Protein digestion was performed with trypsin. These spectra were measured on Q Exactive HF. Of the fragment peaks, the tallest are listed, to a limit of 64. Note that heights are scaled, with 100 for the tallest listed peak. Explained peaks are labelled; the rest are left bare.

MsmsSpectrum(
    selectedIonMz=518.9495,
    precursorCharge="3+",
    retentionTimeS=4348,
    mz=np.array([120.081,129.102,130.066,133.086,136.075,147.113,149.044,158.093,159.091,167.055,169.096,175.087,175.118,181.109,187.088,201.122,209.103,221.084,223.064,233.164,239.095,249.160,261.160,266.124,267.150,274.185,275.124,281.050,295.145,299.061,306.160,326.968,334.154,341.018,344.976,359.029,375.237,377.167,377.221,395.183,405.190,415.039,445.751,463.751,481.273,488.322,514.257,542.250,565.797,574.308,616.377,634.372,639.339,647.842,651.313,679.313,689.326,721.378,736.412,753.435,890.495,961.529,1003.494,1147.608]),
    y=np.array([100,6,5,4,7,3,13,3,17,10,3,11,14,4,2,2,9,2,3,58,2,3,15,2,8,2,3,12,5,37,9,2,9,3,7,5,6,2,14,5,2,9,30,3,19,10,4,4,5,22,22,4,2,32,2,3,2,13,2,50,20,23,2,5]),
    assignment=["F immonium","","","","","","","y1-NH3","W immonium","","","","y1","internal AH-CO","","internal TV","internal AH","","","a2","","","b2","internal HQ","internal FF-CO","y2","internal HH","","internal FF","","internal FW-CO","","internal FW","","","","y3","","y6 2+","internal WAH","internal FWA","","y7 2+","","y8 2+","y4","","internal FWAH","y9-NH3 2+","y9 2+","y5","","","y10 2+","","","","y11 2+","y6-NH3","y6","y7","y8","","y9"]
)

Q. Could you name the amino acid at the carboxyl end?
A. The residue is arginine (R).

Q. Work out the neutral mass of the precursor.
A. It is 1553.827 Da, since (m/z − 1.00728) × 3 gives that value.

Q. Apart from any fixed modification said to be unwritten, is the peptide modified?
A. No, nothing to report.

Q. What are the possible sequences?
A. {"LFFWAHHQLTVR": "high, 99%"}